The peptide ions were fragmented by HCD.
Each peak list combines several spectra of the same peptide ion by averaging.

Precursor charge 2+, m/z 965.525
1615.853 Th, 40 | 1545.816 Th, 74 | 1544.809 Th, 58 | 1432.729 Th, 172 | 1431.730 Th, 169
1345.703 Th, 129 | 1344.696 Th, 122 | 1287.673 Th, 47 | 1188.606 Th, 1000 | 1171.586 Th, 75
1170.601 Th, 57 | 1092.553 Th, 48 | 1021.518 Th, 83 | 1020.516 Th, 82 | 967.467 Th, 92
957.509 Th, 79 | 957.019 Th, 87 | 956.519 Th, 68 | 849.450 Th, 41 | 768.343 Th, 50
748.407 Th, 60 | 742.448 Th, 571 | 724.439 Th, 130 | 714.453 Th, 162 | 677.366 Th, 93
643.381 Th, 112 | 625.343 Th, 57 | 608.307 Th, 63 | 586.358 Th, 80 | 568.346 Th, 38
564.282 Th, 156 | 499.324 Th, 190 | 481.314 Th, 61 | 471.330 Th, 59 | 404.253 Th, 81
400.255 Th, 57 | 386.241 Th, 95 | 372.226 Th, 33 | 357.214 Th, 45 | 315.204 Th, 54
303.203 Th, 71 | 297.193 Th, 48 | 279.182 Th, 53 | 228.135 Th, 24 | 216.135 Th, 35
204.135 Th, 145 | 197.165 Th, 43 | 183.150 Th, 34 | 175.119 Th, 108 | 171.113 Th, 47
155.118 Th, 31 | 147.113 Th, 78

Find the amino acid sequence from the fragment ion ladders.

The neutral mass is 1929.035 Da for the 2+ precursor at m/z 965.525.

Here is the y series, read from the C-terminus and starting from water plus a proton (19.018):
y1 147.113: +128.095 = K
y2 204.135: +57.022 = G
y3 303.203: +99.068 = V
y4 404.253: +101.050 = T
y(n) 564.282: +160.029 = possibly C + G (order not shown)
y(n) 677.366: +113.084 = L/I
y(n) 748.407: +71.041 = A
y(n) 849.450: +101.043 = T
y(n) 1020.516: +171.066 = possibly G + N (order not shown)
y(n) 1188.606: +168.090 = possibly A + P (order not shown)
y(n) 1287.673: +99.067 = V
y(n) 1344.696: +57.023 = G
y(n) 1431.730: +87.034 = S
y(n) 1544.809: +113.079 = L/I
y(n) 1615.853: +71.044 = A
Gap from the last y ion to MH+: 314.19 = possibly K + W (order not shown)

b fragments, read from the N-terminus, starting with one proton (1.007):
b2 216.135: +215.128 = possibly K + S (order not shown)
b3 315.204: +99.069 = V
b4 386.241: +71.037 = A
b5 499.324: +113.083 = L/I
b6 586.358: +87.034 = S
b7 643.381: +57.023 = G
b8 742.448: +99.067 = V

Partial sequence: <215.128>VALSGV<168.090><171.066>TAL<160.029>TVGK. Read L as L or I.

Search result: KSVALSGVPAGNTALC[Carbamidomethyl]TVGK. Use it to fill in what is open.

215.128 Da is KS, whose residues add up to 215.127.
168.090 Da is PA, whose residues add up to 168.090.
171.066 Da is GN, whose residues add up to 171.064.
160.029 Da is C[Carbamidomethyl], whose residues add up to 160.031.
The whole peptide comes to 1929.035 Da, against 1929.035 measured.

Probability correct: 99%
Peak assignments: {"1188.606": "y12", "742.448": "b8", "499.324": "b5", "1432.729": "y15 iso1", "1431.730": "y15", "714.453": "a8", "564.282": "y5", "204.135": "y2", "724.439": "b8-H2O", "1345.703": "y14 iso1", "1344.696": "y14", "643.381": "b7", "386.241": "b4", "677.366": "y6", "957.019": "p-NH3++", "1021.518": "y10 iso1", "1020.516": "y10", "404.253": "y4", "586.358": "b6", "957.509": "p-NH3++ iso1", "147.113": "y1", "1171.586": "y12-NH3", "1545.816": "y16 iso1", "303.203": "y3", "956.519": "p-H2O++", "481.314": "b5-H2O", "748.407": "y7", "471.330": "a5", "1544.809": "y16", "1170.601": "y12-H2O", "315.204": "b3", "297.193": "b3-H2O", "171.113": "int VA", "1287.673": "y13", "357.214": "int LSGV", "849.450": "y8", "1615.853": "y17", "568.346": "b6-H2O", "216.135": "b2"}